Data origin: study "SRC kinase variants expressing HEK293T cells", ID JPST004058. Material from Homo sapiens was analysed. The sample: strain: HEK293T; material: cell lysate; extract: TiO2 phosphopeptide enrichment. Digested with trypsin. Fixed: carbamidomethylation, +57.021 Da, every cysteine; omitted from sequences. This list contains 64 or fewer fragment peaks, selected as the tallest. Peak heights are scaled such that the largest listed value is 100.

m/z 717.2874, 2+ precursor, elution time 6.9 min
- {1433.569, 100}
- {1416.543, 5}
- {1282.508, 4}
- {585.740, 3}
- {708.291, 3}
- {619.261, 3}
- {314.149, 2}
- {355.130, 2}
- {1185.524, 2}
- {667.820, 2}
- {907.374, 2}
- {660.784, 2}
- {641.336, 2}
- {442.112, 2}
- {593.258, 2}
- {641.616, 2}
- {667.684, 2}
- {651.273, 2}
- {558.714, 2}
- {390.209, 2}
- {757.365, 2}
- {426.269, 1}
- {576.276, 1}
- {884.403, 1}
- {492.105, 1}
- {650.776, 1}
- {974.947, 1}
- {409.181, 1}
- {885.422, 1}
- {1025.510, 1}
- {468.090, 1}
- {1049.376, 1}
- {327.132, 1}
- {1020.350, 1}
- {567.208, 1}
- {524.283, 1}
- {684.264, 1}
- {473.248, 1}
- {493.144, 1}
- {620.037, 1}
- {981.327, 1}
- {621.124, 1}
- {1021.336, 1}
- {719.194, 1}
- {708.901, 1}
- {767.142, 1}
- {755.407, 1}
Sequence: KREPEDEGEDDD (confidence 90%)
Formula: C55H84N16O29
Theoretical neutral mass: 1432.5590 Da
Error: +0.9 ppm
Matched intensity: 66%
Bond coverage: 5 of 11
Protein match: Acidic leucine-rich nuclear phosphoprotein 32 family member A (ANP32A, P39687)
Location: 238-249
Organism: Homo sapiens
Order taken from the database: K1-E3, P4-E7, E9-D10
Peak assignments:
y_4	493.144
b_10++	593.258
b_11++	650.776
b_11++ iso1	651.273
precursor-H2O++	708.291
b_7	884.403
y_9	1020.350
b_10	1185.524
b_11-H2O	1282.508
precursor	1433.569